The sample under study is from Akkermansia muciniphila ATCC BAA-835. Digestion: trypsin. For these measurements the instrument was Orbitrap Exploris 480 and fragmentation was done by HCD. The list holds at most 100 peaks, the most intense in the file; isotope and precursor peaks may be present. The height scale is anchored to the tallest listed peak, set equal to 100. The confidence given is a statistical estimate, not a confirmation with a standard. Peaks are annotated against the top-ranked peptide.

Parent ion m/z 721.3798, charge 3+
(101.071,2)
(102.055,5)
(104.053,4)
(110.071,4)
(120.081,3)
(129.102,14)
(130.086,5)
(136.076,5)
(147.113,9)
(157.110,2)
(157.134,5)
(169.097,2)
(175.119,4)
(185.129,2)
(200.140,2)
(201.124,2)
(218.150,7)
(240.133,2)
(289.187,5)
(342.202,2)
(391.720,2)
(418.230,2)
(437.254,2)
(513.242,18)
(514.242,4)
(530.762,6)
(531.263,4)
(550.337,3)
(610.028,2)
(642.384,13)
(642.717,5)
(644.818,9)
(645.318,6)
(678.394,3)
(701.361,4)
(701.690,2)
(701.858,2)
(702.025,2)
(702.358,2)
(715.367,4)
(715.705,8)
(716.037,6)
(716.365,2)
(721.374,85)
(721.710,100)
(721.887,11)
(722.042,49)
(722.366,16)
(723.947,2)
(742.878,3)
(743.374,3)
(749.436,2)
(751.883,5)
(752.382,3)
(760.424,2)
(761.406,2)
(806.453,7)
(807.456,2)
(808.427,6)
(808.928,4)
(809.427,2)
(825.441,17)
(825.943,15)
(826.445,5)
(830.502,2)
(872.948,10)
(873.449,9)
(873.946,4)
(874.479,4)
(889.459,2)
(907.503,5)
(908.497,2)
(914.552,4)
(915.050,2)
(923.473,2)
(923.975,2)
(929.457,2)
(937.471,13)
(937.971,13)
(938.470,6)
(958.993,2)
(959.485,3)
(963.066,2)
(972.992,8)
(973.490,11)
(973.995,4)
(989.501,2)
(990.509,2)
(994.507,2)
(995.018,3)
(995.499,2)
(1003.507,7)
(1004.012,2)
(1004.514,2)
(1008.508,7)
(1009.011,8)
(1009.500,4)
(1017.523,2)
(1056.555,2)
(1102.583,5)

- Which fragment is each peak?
  y1 at 147.113, y2 at 218.150, y3 at 289.187, y4 at 418.230, y7 at 761.406, y8 at 874.479, y14++ at 825.441, y18++ at 1003.507, b5 at 513.242, b7++ at 391.720, b9++ at 530.762, b11++ at 644.818, b12++ at 701.361, b13++ at 751.883, b14++ at 808.427, b15++ at 872.948, b16++ at 937.471, b17++ at 972.992, b18++ at 1008.508, y1-H2O at 129.102, y1-NH3 at 130.086, y2-H2O at 200.140, y2-NH3 at 201.124, y18-H2O++ at 994.507, b13-H2O++ at 742.878, b13-NH3++ at 743.374, precursor-H2O+++ at 715.367, precursor-NH3+++ at 715.705, precursor+++ at 721.374, int. LDI at 342.202, Imm-E at 102.055, Imm-Y at 136.076, b5 13C at 514.242, b9++ 13C at 531.263, b11++ 13C at 645.318, b12++ 13C at 701.858, b12++ 13C2 at 702.358, precursor-NH3+++ 13C at 716.037, precursor-NH3+++ 13C2 at 716.365, precursor+++ 13C at 721.710, precursor+++ 13C2 at 722.042, b13++ 13C at 752.382, b14++ 13C at 808.928, b14++ 13C2 at 809.427, y14++ 13C at 825.943, y14++ 13C2 at 826.445, b15++ 13C at 873.449, b15++ 13C2 at 873.946, b16++ 13C at 937.971, b16++ 13C2 at 938.470, b17++ 13C at 973.490, b17++ 13C2 at 973.995, y18++ 13C at 1004.012, y18++ 13C2 at 1004.514, b18++ 13C at 1009.011

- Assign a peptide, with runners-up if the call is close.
  RPGSDLRYDLDITLEEAAK, 99%

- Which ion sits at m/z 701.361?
  m/z 701.361: b12++, the first 12 residues (RPGSDLRYDLDI), charge 2+.